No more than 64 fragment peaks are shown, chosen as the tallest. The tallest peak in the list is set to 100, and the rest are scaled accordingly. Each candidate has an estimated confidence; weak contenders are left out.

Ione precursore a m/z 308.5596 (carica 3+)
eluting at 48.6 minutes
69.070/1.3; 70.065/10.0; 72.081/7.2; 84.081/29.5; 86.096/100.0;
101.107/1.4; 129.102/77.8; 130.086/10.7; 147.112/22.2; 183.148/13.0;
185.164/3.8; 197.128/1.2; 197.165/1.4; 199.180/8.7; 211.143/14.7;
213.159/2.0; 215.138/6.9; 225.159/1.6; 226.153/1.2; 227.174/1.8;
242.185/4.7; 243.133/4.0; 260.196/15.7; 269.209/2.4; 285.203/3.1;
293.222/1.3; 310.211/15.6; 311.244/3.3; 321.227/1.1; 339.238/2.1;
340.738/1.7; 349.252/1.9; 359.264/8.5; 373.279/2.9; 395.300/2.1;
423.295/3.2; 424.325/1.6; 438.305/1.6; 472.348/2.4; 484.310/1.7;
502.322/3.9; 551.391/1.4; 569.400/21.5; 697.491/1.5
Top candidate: LIKPIVLK
ID confidence: 0.99
Modifications: none
Elemental formula: C46H86N10O9
Cleavages seen: 6 of 7
Protein: Receptor expression-enhancing protein (MEDL_48386, A0A8S3U158)
Protein's organism: Mytilus edulis
Precursor neutral mass: 922.657 Da
Identified fragments: immonium P at 70.065 | immonium V at 72.081 | immonium K-NH3 at 84.081 | immonium L/I at 86.096 | immonium K at 101.107 | y1-H2O at 129.102 | y1-NH3 at 130.086 | y1 at 147.112 | int. PI-CO at 183.148 | int. IV-CO at 185.164 | a2 at 199.180 | int. PI at 211.143 | int. IV at 213.159 | int. KP at 226.153 | b2 at 227.174 | y2-H2O at 242.185 | y2 at 260.196 | y5^2+ at 285.203 | int. PIV at 310.211 | int. IKP at 339.238 | y6-NH3^2+ at 340.738 | y6^2+ at 349.252 | y3 at 359.264 | int. PIVL at 423.295 | int. KPIV at 438.305 | y4 at 472.348 | y5 at 569.400 | y6 at 697.491

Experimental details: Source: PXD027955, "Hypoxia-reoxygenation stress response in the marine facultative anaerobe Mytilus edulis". The sample was sourced from Mytilus edulis. Recorded for this sample: material: digestive gland mitochondria; extract: phosphoprotein enrichment; treatment: hypoxia-reoxygenation (10 min anoxia, 15 min reoxygenation). The enzyme used for digestion was trypsin. Data were collected on Q Exactive.